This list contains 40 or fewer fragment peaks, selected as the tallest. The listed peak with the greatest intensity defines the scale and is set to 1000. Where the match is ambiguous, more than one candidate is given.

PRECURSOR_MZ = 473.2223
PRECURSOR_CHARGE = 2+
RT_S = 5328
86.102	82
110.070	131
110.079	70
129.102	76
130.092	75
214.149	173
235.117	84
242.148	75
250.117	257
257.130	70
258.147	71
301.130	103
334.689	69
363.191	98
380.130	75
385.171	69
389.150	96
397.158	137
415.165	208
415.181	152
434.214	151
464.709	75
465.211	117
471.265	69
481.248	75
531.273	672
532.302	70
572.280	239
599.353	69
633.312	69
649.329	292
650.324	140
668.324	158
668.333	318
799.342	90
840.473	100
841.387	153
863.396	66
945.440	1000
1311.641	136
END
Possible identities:
- NYHPASEK | 0.95
Modifications: none
Precursor mass error: -5.4 ppm
Intensity explained: 54%
Bond coverage: 4 of 7
Residues the ladder does not order: N1-Y2, P4-A5, S6-E7
Identified fragments: y3 at 363.191, y5 at 531.273, y6 at 668.333, b3 at 415.165, b7 at 799.342, y1-H2O at 129.102, y2-H2O at 258.147, y6-H2O at 650.324, b3-H2O at 397.158, a2 at 250.117, prec-NH3++ at 464.709, prec at 945.440, internal PASE at 385.171, H immonium at 110.070

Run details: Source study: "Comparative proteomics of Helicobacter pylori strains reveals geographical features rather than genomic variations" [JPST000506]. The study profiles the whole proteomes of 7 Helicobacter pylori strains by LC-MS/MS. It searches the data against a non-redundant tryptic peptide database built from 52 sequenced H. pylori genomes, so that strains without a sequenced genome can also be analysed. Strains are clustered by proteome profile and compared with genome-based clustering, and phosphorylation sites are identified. The peptides come from proteins digested with trypsin.